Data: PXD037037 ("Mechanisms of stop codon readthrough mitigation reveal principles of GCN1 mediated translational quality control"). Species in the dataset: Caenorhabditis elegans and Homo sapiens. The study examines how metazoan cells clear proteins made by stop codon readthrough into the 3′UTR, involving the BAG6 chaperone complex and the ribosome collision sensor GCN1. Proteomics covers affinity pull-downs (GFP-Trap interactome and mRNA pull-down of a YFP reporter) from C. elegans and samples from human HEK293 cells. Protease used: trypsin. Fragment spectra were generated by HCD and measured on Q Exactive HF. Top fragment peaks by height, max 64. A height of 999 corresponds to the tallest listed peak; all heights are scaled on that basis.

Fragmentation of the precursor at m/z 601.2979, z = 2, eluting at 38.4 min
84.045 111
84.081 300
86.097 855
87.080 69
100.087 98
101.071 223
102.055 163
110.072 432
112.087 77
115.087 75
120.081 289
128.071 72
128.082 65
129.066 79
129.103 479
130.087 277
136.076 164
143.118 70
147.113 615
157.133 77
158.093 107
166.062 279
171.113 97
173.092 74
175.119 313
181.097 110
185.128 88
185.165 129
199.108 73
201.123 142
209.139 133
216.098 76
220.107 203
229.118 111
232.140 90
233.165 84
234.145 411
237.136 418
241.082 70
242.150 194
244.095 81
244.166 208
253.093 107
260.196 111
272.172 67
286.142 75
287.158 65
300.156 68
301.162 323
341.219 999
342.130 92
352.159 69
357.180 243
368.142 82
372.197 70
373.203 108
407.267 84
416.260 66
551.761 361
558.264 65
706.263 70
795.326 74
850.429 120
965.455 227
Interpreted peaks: 84.05 (immonium E-H2O), 84.08 (immonium K-NH3), 86.10 (immonium L/I), 101.07 (immonium Q), 102.06 (immonium E), 110.07 (immonium H), 120.08 (immonium F), 129.10 (y1-H2O), 130.09 (y1-NH3), 147.11 (y1), 209.14 (a2), 237.14 (b2), 260.20 (y2), 352.16 (b3), 407.27 (y3), 551.76 (y9²⁺), 795.33 (b7), 850.43 (y7), 965.46 (y8)
Top candidate: VHDGQEEFIK
How sure: 0.99
Explained intensity: 46%; Bond coverage: 6 of 9; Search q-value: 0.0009; Source protein: FTH domain-containing protein (CELE_F16H6.10, G5ECG9); Residues: 57-66